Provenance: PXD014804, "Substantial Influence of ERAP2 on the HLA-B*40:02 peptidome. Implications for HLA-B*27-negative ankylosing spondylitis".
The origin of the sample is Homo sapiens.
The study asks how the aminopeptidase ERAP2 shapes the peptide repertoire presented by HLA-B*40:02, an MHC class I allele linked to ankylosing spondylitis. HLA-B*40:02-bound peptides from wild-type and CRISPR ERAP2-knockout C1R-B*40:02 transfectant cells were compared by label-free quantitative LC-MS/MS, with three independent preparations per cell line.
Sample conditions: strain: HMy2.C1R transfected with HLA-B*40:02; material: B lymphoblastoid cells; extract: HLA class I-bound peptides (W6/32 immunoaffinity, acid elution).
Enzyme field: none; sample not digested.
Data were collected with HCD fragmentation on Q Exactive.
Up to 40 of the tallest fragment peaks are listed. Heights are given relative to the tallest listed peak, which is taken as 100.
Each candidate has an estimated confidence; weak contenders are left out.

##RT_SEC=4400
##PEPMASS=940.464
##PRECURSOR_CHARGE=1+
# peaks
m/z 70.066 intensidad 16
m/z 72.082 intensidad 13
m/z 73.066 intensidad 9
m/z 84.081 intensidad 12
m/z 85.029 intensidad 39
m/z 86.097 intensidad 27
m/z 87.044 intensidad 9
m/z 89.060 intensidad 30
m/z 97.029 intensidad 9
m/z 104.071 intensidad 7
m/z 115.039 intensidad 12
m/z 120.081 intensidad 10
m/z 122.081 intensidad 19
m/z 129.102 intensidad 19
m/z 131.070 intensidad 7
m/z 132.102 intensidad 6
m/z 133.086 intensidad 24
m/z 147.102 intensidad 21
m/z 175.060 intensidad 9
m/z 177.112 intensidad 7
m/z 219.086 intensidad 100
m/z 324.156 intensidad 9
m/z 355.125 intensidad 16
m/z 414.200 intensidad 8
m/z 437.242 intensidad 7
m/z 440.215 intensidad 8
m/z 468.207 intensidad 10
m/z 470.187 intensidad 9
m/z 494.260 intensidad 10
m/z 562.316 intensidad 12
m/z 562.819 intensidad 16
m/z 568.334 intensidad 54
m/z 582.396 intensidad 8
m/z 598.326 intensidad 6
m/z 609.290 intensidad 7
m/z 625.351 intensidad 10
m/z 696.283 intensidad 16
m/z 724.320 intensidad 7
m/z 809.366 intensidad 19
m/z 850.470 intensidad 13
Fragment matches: 70.066 (imm(P)) | 86.097 (imm(L/I)) | 132.102 (y1) | 324.156 (int. PPE) | 355.125 (b4-H2O) | 437.242 (int. PPEL) | 470.187 (b5) | 568.334 (y5) | 625.351 (y6) | 696.283 (b7) | 809.366 (b8)
Assignment: AEDGPPELL (almost certain, 99%)
PTMs: none | Chemical formula: C41H65N9O16 | Backbone bonds with an ion: 5 of 8 | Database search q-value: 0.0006 | Residues the ladder does not order: A1-D3, P6-E7